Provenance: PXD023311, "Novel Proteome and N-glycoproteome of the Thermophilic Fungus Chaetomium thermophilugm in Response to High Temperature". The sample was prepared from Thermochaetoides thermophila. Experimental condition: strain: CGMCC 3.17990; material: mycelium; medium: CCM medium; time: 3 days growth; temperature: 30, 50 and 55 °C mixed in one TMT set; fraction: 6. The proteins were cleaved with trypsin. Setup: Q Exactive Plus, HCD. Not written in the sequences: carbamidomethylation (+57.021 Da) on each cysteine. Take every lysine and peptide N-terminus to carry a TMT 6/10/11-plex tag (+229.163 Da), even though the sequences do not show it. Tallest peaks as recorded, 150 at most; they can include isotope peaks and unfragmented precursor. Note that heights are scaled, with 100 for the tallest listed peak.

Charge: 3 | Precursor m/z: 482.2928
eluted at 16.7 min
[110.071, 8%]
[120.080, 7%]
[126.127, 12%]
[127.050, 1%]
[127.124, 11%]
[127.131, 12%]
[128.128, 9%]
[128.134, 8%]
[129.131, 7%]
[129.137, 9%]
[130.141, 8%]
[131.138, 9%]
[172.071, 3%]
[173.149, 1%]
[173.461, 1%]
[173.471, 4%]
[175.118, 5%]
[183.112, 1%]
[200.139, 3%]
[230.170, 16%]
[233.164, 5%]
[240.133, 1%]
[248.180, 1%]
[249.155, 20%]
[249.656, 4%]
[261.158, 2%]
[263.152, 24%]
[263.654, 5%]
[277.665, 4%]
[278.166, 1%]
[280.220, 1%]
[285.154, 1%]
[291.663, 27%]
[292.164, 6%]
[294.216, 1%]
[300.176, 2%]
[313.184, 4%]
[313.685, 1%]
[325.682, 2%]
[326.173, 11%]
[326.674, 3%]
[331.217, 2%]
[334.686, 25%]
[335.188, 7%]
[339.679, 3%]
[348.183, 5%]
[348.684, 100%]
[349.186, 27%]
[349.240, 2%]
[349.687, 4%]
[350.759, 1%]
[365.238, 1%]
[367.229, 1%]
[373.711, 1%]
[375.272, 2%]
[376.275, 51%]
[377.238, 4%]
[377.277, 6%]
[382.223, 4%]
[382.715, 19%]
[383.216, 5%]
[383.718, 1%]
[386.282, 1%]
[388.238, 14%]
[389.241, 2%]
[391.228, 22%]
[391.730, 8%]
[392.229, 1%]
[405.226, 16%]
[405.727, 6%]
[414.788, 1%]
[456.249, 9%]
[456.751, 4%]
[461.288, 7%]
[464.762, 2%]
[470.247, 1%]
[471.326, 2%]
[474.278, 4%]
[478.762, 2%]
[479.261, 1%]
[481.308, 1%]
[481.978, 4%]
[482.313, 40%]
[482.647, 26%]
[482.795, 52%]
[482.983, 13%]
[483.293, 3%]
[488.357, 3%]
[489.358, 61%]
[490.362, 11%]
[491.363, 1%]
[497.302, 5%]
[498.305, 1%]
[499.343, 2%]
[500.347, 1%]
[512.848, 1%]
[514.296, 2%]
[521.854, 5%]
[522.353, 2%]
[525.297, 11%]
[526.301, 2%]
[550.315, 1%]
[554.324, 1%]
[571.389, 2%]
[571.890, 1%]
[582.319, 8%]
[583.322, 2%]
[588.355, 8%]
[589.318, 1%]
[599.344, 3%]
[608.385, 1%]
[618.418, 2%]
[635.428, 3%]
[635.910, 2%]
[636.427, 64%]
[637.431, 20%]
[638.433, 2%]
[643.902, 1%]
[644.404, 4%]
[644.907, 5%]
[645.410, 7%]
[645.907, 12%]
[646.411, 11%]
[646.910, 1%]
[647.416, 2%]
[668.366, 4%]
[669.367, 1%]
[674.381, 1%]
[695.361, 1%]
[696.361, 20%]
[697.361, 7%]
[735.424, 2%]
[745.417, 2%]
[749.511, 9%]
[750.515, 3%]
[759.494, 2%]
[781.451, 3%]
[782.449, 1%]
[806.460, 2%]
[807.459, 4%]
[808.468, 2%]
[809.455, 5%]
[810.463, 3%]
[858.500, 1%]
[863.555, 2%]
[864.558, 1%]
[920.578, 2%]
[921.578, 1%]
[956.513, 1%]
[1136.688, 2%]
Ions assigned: 376.275 y1, 489.358 y2, 636.427 y3, 749.511 y4, 863.555 y5, 920.578 y6, 331.217 b1, 388.238 b2, 525.297 b3, 263.152 b3^2, 582.319 b4, 291.663 b4^2, 696.361 b5, 348.684 b5^2, 405.226 b6^2, 956.513 b7, 478.762 b7^2, 618.418 y3-H2O, 339.679 b5-H2O^2, 470.247 b7-NH3^2, 497.302 a3, 554.324 a4, 668.366 a5, 172.071 internal GN, 233.164 internal IF-CO, 261.158 internal IF, 285.154 internal GNI, 110.071 H immonium, 120.080 F immonium, 230.170 cleaved tag, 126.127 reporter ion, 127.124 reporter ion, 127.131 reporter ion, 128.128 reporter ion, 128.134 reporter ion, 129.131 reporter ion, 129.137 reporter ion, 130.141 reporter ion, 131.138 reporter ion, 263.654 b3^2 isotope, 292.164 b4^2 isotope, 349.186 b5^2 isotope, 349.687 b5^2 2nd isotope, 377.277 y1 isotope, 389.241 b2 isotope, 405.727 b6^2 isotope, 479.261 b7^2 isotope, 490.362 y2 isotope, 491.363 y2 2nd isotope, 498.305 a3 isotope, 526.301 b3 isotope, 583.322 b4 isotope, 637.431 y3 isotope, 638.433 y3 2nd isotope, 669.367 a5 isotope, 697.361 b5 isotope, 750.515 y4 isotope, 864.558 y5 isotope, 921.578 y6 isotope
Suggested sequence: TGHGNIFIK [very strong, 99%]
Modified residues: only the fixed ones | Molecular formula: C61[13C]8H111N15[15N]2O16 | Monoisotopic mass: 1443.8604 Da | Error: -2.6 ppm | Matched intensity: 59% | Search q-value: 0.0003 | Neutral mass: 1443.857 Da | Order not shown by the fragments: none